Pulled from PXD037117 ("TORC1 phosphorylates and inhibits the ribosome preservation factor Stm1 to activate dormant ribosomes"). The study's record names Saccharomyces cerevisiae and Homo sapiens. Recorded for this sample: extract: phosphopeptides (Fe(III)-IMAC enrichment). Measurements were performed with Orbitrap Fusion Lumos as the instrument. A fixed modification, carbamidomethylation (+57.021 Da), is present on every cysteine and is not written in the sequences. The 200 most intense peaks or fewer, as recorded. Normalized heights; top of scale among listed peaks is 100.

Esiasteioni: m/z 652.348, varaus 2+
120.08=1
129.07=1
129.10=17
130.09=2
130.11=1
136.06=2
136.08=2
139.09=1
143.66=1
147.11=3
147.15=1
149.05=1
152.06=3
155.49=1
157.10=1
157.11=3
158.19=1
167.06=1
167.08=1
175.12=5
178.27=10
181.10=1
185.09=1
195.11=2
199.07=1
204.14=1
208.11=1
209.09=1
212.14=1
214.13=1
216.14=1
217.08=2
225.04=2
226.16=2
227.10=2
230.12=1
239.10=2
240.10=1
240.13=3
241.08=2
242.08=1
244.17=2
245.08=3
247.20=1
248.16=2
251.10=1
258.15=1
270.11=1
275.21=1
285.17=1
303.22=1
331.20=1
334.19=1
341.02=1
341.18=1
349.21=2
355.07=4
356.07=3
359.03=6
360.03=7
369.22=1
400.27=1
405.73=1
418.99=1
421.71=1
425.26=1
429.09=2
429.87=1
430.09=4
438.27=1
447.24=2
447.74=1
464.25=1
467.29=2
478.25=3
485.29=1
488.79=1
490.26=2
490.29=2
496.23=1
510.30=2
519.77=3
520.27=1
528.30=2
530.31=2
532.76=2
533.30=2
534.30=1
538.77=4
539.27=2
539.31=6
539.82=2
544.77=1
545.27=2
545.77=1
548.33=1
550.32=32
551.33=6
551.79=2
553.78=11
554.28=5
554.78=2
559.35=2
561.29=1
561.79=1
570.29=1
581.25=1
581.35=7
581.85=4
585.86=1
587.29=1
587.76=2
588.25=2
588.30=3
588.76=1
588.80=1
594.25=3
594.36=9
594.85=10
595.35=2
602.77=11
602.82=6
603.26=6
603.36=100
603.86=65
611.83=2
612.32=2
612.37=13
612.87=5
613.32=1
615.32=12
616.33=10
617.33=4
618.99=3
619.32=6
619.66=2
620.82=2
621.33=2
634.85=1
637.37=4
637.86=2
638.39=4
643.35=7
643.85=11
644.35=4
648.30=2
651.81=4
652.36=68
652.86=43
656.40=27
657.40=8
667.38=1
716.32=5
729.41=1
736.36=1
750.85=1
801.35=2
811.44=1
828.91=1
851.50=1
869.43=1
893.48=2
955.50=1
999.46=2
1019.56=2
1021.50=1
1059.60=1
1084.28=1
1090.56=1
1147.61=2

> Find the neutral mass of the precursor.
In daltons, 1302.681, from (m/z − 1.00728) × 2.

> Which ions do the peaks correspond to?
y1 +K at 147.11, y2 +T at 248.16, y3 +T at 349.21, y5 +PI at 559.35, y6 +P at 656.40, y9 +PRT(ph) at 1090.56, b2 +RG at 214.13, b4 +PR at 467.29, b5 +T(ph) at 648.30, b7 2+ +PP at 421.71, b8 +I at 955.50, b8 2+ at 478.25, y1-H2O at 129.10, y1-NH3 at 130.09, y3-H2O at 331.20, y6-H2O at 638.39, b5-H3PO4 at 550.32, b9-H2O 2+ at 519.77, b10-H3PO4 at 1059.60, b10-H3PO4 2+ at 530.31, b10-H2O 2+ at 570.29, precursor-H3PO4 2+ at 603.36, precursor-H2O 2+ at 643.35, precursor 2+ at 652.36, int PP at 195.11, int PPITT at 510.30, y1-H2O M+1 at 130.11, b9-H2O 2+ M+1 at 520.27, b5-H3PO4 M+1 at 551.33, precursor-H3PO4 2+ M+1 at 603.86, precursor-H2O 2+ M+1 at 643.85, precursor-H2O 2+ M+2 at 644.35, precursor 2+ M+1 at 652.86, y6 M+1 at 657.40

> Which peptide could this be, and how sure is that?
RGPRT(ph)PPITTK
Confidence: 99%
Other candidates: none